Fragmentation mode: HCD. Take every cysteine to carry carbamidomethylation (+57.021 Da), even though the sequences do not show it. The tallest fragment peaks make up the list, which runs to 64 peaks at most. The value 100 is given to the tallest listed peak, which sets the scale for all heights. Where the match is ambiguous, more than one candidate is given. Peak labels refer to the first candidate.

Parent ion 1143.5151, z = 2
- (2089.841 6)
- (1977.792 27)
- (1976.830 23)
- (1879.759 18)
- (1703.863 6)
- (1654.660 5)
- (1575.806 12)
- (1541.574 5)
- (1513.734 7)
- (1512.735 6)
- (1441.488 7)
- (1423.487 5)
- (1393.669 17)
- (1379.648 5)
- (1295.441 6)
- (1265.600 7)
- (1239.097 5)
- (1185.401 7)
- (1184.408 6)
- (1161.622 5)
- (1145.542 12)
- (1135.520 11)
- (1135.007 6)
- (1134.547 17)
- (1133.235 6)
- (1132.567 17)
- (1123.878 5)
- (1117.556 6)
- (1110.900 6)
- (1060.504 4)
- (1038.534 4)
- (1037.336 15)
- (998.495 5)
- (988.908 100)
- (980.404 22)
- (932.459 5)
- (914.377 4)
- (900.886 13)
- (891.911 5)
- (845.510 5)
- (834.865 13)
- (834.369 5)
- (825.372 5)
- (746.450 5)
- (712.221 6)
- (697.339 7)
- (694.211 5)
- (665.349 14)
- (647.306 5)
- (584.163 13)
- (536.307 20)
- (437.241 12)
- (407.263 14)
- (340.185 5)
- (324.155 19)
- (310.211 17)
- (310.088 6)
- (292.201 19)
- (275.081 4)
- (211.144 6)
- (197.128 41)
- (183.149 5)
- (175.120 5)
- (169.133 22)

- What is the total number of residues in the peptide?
  It has 19 residues.

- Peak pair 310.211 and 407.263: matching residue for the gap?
  A residue mass of 97.053, that of proline (P), matches the observed gap of 97.052.

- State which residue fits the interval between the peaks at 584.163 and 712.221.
  The gap comes to 128.058. The residue that fits is glutamine (Q), residue mass 128.059.

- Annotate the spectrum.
  310.088 (y(2)), 584.163 (y(4)), 712.221 (y(5)), 1037.336 (y(8)), 1184.408 (y(9)), 1879.759 (y(15)), 1976.830 (y(16)), 988.908 (y(16)++), 197.128 (b(2)), 310.211 (b(3)), 407.263 (b(4)), 746.450 (b(7)), 845.510 (b(8)), 1295.441 (y(10)-NH3), 1423.487 (y(11)-H2O), 980.404 (y(16)-NH3++), 292.201 (b(3)-H2O), 169.133 (a(2)), 1135.007 (parent-NH3++), 183.149 (internal PL-CO), 211.144 (internal PL), 275.081 (internal CN), 324.155 (internal PPE), 340.185 (internal PEL), 437.241 (internal LPPE), 536.307 (internal PPELV), 665.349 (internal PPELVE), 1185.401 (y(9) isotope)

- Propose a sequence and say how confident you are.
    VPLPPELVEQFGHMQCNCM, 99%

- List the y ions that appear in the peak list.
  y2, y4, y5, y8, y9, y15 and y16.

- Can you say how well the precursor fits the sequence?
  The calculated value is m/z 1143.5123, and the resulting error is +2.4 ppm.

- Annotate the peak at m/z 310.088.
  The ion y(2) accounts for m/z 310.088: the last 2 residues (CM), charge 1+.

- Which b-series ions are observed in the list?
  b2, b3, b4, b7 and b8.